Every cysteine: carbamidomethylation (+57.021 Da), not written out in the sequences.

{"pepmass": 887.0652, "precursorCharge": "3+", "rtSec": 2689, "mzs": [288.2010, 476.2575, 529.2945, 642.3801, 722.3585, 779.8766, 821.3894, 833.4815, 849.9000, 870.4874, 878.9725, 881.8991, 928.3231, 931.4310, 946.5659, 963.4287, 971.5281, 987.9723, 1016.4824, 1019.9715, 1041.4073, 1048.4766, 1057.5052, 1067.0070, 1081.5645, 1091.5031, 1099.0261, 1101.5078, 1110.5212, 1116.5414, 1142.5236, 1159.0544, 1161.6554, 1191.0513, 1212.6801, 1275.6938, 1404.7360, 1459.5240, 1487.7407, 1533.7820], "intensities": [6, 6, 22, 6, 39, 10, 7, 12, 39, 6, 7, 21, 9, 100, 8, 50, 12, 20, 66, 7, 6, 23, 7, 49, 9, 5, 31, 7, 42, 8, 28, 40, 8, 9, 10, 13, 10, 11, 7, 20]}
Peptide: YDPSTGIYGM[Oxidation]DFYVCLERPGFR
Chance of being right: 90%
Modified residues: oxidation on M10
Formula: C120H171N29O36S2
Matched intensity: 64%
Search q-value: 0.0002
Order not fixed by the main ion series: Y1-D2, S4-T5, G9-M10, F12-R18, P19-R22
Annotated peaks: 476.2575: y4; 722.3585: y11^2+; 779.8766: y12^2+; 849.9000: y14-CH4SO^2+; 881.8991: y14^2+; 931.4310: y15-CH4SO^2+; 963.4287: y15^2+; 987.9723: y16-CH4SO^2+; 1016.4824: y17-CH4SO^2+; 1019.9715: y16^2+; 1048.4766: y17^2+; 1110.5212: y19-CH4SO^2+; 1116.5414: y9-NH3; 1142.5236: y19^2+; 1159.0544: y20-CH4SO^2+; 1191.0513: y20^2+

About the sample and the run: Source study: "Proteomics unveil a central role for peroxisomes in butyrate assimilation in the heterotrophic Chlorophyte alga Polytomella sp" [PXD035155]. Organism: Polytomella sp. SAG 198.80. Sample details: strain: SAG 198.80; material: cells; medium: HAP medium with acetate (1 gC/L); time: exponential growth phase. Digestion enzyme: trypsin. What were the spectra measured on? Q Exactive HF.